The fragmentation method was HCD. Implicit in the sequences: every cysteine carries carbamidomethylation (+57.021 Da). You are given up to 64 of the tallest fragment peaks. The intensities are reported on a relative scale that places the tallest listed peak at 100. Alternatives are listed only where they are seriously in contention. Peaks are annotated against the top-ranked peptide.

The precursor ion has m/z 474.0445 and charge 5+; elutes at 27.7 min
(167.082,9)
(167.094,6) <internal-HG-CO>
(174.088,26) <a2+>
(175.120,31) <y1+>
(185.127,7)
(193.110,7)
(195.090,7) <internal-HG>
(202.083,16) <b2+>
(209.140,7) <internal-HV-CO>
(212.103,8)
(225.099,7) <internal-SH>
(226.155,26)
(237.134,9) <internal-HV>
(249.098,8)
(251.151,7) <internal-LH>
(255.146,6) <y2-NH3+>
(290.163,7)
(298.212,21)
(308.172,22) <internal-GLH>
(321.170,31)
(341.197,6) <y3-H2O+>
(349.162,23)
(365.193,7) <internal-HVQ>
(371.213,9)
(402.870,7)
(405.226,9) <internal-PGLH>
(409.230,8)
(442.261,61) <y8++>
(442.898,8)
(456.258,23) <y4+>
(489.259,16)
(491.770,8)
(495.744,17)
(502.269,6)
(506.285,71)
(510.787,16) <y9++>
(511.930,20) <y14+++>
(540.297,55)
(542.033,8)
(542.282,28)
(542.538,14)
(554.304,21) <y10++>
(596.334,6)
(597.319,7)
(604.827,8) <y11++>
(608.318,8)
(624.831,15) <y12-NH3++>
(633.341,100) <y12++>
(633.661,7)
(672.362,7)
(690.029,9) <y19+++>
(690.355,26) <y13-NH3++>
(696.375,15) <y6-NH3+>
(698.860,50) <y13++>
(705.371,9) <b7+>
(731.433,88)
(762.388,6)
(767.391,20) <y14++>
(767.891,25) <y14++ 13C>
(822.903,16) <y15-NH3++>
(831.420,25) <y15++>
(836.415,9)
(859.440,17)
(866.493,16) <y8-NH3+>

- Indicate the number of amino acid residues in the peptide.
  Peptide length = 22 residues.

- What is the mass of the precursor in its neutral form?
  (m/z − 1.00728) × 5 = 2365.186 Da.

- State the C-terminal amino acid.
  Arginine [R].

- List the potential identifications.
  NSPGLHVQHMGTSHGITRPSPR
Confidence: very high

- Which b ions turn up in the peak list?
  b2 and b7.

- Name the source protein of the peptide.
  Coiled-coil domain-containing protein 6 (CCDC6, Q16204), residues 394 to 415.

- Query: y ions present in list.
  y1, y4, y8, y9, y10, y11, y12, y13, y14, y15 and y19.